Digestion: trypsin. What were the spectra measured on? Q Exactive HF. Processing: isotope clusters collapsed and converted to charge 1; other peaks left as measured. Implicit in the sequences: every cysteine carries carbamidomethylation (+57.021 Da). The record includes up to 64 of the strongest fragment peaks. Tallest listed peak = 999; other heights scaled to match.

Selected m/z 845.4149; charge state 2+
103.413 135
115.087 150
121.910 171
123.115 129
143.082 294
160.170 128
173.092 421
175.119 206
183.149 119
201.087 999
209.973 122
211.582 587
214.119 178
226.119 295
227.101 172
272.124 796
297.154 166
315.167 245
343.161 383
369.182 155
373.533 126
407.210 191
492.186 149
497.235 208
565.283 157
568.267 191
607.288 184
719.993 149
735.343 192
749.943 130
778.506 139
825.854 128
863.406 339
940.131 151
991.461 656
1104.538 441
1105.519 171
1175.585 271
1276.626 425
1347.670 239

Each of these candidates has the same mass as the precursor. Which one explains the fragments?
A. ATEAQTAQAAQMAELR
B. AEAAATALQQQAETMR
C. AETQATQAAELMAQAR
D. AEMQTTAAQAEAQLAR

B, namely AEAAATALQQQAETMR. Tally of matched b and y ions: 2 for A, 13 for B, 2 for C and 2 for D.

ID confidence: 0.99
Marked peaks: 201.087 b2, 272.124 b3, 991.461 y8, 1104.538 y9, 1276.626 y11, 173.092 a2, 343.161 b4, 863.406 y7, 143.082 internal AA, 1175.585 y10, 315.167 a4, 1347.670 y12, 497.235 b6-H2O, 175.119 y1, 735.343 y6, 407.210 y3, 568.267 b7-H2O, 607.288 y5, 214.119 internal AAA, 115.087 internal AA-CO